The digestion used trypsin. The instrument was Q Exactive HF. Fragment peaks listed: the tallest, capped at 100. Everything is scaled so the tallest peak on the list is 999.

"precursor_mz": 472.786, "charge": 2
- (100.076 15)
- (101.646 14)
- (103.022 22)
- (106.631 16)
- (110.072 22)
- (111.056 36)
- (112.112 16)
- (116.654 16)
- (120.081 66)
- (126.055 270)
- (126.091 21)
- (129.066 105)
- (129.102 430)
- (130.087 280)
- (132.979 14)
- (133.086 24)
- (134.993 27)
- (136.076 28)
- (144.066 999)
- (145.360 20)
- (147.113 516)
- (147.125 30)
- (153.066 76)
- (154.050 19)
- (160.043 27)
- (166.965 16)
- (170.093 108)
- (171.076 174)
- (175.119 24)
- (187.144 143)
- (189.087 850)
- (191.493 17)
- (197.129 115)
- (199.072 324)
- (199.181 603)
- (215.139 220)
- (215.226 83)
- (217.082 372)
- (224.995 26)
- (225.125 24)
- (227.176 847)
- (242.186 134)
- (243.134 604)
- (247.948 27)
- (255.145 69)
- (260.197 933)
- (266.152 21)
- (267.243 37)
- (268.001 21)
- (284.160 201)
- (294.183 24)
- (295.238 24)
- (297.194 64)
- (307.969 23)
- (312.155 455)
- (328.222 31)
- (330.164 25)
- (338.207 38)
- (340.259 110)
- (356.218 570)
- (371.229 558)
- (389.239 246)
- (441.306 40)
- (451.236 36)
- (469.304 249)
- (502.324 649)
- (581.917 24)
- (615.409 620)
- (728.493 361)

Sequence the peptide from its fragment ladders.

The precursor m/z of 472.786 at charge 2+ translates to a neutral mass of 943.557 Da.

y series, C-terminal end first, starting from the mass of water plus a proton (19.018):
y1 147.113: +128.095 = K
y2 260.197: +113.084 = L/I
y3 389.239: +129.042 = E
y4 502.324: +113.085 = L/I
y5 615.409: +113.085 = L/I
y6 728.493: +113.084 = L/I
Difference between MH+ and the last y ion: 216.07 = perhaps D + T, or E + S (order unknown)

b series, N-terminal residue first, counted from a proton (1.007):
b2 217.082: +216.075 = perhaps C + L/I, or D + T, or E + S (order unknown)
b3 330.164: +113.082 = L/I

Sequence with mass gaps: [216.075 Da]LLLELK. Leu and Ile weigh the same, so both are written L.

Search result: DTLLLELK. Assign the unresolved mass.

DT accounts for the 216.075 gap (calc. 216.075).
The whole peptide comes to 943.559 Da, against 943.557 measured.

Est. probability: 99%
Annotation: 260.197 = y2+, 189.087 = a2+, 227.176 = internal LL, 502.324 = y4+, 615.409 = y5+, 243.134 = internal LE, 199.181 = internal LL-CO, 356.218 = internal LLE, 371.229 = y3-H2O+, 147.113 = y1+, 312.155 = b3-H2O+, 129.102 = y1-H2O+, 217.082 = b2+, 728.493 = y6+, 199.072 = b2-H2O+, 130.087 = y1-NH3+, 469.304 = internal LLLE, 389.239 = y3+, 215.139 = internal TL, 187.144 = internal TL-CO, 242.186 = y2-H2O+, 197.129 = internal TL-H2O, 340.259 = internal LLL, 441.306 = internal TLLL, 338.207 = internal LLE-H2O, 328.222 = internal TLL, 330.164 = b3+, 225.125 = internal LE-H2O